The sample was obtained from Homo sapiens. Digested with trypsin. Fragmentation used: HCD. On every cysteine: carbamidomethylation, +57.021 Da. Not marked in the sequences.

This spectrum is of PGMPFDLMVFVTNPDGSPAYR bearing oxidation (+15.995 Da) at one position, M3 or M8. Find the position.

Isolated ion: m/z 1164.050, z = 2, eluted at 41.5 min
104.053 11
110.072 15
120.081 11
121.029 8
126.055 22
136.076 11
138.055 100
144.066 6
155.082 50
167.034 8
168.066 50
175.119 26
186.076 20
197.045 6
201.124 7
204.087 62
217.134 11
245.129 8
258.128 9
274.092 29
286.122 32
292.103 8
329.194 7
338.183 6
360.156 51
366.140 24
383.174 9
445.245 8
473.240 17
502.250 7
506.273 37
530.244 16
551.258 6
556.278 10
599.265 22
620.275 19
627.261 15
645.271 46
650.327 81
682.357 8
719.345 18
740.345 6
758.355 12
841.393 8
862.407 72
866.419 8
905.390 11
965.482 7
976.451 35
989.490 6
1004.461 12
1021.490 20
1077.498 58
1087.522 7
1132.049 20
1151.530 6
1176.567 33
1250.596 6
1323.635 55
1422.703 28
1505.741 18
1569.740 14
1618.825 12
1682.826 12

The site is M8: PGMPFDLM(+15.99)VFVTNPDGSPAYR. Putting the modification on M8 matches b3 at 286.122, b6 at 645.271 and y18^2 at 1021.490; putting it on M3 does not.

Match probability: 0.99
Ion assignments: 104.053 imm(M), 120.081 imm(F), 136.076 imm(Y), 155.082 b2, 175.119 y1, 201.124 int VT, 217.134 int PF-28, 245.129 int PF, 258.128 a3, 286.122 b3, 338.183 y2, 360.156 int PFD, 383.174 b4, 473.240 int PFDL, 502.250 a5, 506.273 y4, 530.244 b5, 620.275 int PFDLM(+15.99), 627.261 b6-18, 645.271 b6, 650.327 y6, 719.345 int PFDLM(+15.99)V, 740.345 b7-18, 758.355 b7, 841.393 b8-64, 862.407 y8, 905.390 b8, 976.451 y9, 989.490 y18-64^2, 1004.461 b9, 1021.490 y18^2, 1077.498 y10, 1132.049 prec-64^2, 1151.530 b10, 1176.567 y11, 1250.596 b11, 1323.635 y12, 1422.703 y13, 1505.741 y14-64, 1569.740 y14, 1618.825 y15-64, 1682.826 y15